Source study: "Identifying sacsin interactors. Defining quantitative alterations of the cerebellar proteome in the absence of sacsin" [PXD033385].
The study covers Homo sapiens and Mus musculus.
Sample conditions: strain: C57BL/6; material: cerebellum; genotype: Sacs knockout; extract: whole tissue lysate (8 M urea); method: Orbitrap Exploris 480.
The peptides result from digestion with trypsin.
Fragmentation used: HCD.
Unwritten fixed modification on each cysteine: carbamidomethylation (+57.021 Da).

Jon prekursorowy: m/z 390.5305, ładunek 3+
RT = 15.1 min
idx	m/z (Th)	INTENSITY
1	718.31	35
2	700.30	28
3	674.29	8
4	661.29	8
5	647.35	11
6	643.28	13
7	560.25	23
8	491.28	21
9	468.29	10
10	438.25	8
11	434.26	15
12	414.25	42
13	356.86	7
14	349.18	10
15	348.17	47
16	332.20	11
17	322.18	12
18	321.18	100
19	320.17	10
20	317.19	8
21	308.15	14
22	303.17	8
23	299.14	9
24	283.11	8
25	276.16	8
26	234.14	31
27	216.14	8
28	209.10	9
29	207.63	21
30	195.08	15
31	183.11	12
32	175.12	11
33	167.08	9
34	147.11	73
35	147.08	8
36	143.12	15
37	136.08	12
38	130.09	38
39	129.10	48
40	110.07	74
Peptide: Q[+0.9840]VHPDTGISSK
Conf.: very strong, 98%
Calculated mass: 1168.5724 Da
Precursor mass error: -2.3 ppm
Matched intensity: 62%
Backbone bonds with an ion: 5 of 10
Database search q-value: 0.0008
Measured neutral mass: 1168.570 Da
Labelled peaks:
mz,ion
110.07,immonium H
129.10,y1-H2O
130.09,y1-NH3
147.11,y1
216.14,y2-H2O
234.14,y2
303.17,y3-H2O
321.18,y3
348.17,b3-H2O
434.26,y4
491.28,y5
560.25,b5-H2O
661.29,b6-H2O
718.31,b7-H2O